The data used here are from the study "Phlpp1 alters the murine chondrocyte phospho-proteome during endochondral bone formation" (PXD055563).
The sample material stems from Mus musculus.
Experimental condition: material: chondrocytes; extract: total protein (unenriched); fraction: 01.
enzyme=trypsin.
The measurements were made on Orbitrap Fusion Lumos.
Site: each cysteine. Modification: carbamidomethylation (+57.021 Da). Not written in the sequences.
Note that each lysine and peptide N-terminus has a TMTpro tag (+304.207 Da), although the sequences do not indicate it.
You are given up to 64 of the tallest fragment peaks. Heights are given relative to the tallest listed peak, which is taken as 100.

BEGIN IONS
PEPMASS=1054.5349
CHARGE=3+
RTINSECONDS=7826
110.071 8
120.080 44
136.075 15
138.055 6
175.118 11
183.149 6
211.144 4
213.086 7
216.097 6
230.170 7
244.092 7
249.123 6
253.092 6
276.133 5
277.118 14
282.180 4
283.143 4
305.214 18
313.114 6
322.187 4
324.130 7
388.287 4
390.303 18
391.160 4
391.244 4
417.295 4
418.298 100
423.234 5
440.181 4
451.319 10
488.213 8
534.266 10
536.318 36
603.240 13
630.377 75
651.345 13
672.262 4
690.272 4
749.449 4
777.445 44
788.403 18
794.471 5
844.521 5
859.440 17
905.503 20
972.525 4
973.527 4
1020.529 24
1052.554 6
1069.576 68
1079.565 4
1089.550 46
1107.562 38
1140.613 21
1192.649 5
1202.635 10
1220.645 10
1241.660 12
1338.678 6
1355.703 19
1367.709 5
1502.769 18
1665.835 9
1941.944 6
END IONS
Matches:
1) LPDFQDSIFEYFNTAPLAHDLTFR	almost certain
Modified residues: only the fixed ones; Molecular formula: C142[13C]7H214N32[15N]2O42; Theoretical neutral mass: 3160.5830 Da; Precursor mass error: -0.1 ppm; Explained intensity: 94%; Organism: Mus musculus; Residues whose order the peaks leave open: P2-D3
Fragment annotation:
imm(H): 110.07
imm(F): 120.08
imm(Y): 136.08
y1: 175.12
internal PL-CO: 183.15
internal PL: 211.14
internal PD: 213.09
internal NT: 216.10
internal QD: 244.09
internal TF: 249.12
internal HD: 253.09
internal FQ: 276.13
internal FE: 277.12
internal APL: 282.18
cleaved tag: 305.21
y2: 322.19
internal AHD: 324.13
a1: 390.30
internal DFQ: 391.16
b1: 418.30
y3: 423.23
internal FEY: 440.18
internal PDFQ: 488.21
internal PLAHD: 534.27
y4: 536.32
internal PDFQD: 603.24
b3: 630.38
y5: 651.35
internal PDFQDS: 690.27
a4: 749.45
b4: 777.45
y6: 788.40
y7: 859.44
b5: 905.50
y8: 972.53
y8+i: 973.53
b6: 1020.53
y9-NH3: 1052.55
y9: 1069.58
a7: 1079.57
b7-H2O: 1089.55
b7: 1107.56
y10: 1140.61
a8: 1192.65
b8-H2O: 1202.64
b8: 1220.65
y11: 1241.66
y12-NH3: 1338.68
y12: 1355.70
b9: 1367.71
y13: 1502.77
y14: 1665.84
y16: 1941.94